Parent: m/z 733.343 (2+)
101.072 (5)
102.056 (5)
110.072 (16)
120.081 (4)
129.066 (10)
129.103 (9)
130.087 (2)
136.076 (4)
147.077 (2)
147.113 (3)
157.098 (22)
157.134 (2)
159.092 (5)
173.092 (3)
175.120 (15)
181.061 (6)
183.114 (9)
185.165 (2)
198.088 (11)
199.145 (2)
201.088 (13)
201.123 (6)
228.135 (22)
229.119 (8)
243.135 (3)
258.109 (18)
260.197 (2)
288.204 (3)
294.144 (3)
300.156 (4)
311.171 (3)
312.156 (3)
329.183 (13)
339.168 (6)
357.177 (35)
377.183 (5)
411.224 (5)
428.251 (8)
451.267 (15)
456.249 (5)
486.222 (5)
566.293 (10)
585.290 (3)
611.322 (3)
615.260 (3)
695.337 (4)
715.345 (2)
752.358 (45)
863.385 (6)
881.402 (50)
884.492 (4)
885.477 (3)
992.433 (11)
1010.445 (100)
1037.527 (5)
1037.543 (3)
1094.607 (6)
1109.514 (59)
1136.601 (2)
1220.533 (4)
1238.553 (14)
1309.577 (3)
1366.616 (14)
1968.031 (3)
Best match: VGAEVEEGEDYIR [99%]
Molecular formula: C62H96N16O25 | Calculated mass: 1464.6733 Da | Intensity explained: 80% | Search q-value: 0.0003 | From protein: 3-phosphoshikimate 1-carboxyvinyltransferase (aroA, A0AAW6S159) | Residues: 355-367 | Species: Enterobacter cloacae | Measured neutral mass: 1464.671 Da | Stretches of unproven order: none
Fragment ions:
101.072 (5) internal-GA-CO
102.056 (5) Imm-E
110.072 (16) ?
120.081 (4) ?
129.066 (10) internal-GA
129.103 (9) a(2)
130.087 (2) ?
136.076 (4) Imm-Y
147.077 (2) ?
147.113 (3) ?
157.098 (22) b(2)
157.134 (2) ?
159.092 (5) ?
173.092 (3) internal-AE-CO
175.120 (15) y(1)
181.061 (6) ?
183.114 (9) ?
185.165 (2) ?
198.088 (11) ?
199.145 (2) ?
201.088 (13) internal-AE
201.123 (6) internal-EV-CO
228.135 (22) b(3)
229.119 (8) internal-EV
243.135 (3) ?
258.109 (18) internal-GAE
260.197 (2) ?
288.204 (3) y(2)
294.144 (3) ?
300.156 (4) internal-AEV
311.171 (3) ?
312.156 (3) ?
329.183 (13) a(4)
339.168 (6) b(4)-H2O
357.177 (35) b(4)
377.183 (5) ?
411.224 (5) ?
428.251 (8) a(5)
451.267 (15) y(3)
456.249 (5) b(5)
486.222 (5) ?
566.293 (10) y(4)
585.290 (3) b(6)
611.322 (3) ?
615.260 (3) ?
695.337 (4) y(5)
715.345 (2) ?
752.358 (45) y(6)
863.385 (6) y(7)-H2O
881.402 (50) y(7)
884.492 (4) ?
885.477 (3) ?
992.433 (11) y(8)-H2O
1010.445 (100) y(8)
1037.527 (5) ?
1037.543 (3) ?
1094.607 (6) ?
1109.514 (59) y(9)
1136.601 (2) ?
1220.533 (4) ?
1238.553 (14) y(10)
1309.577 (3) ?
1366.616 (14) y(12)
1968.031 (3) ?

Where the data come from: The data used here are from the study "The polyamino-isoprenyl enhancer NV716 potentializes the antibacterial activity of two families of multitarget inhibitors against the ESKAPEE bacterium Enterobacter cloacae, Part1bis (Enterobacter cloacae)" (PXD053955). Sample source (organism): Enterobacter cloacae. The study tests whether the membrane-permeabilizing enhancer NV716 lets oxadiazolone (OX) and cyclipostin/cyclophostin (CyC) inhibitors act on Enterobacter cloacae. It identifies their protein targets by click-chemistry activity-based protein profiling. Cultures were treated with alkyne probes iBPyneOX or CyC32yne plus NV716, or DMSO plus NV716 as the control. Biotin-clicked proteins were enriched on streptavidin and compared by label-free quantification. Sample details: strain: ATCC 23355; material: cell lysate; extract: streptavidin enrichment of click-labelled proteins. The digest was prepared with trypsin. For these measurements the instrument was Q Exactive Plus. Processing: isotope clusters collapsed and converted to charge 1; other peaks left as measured.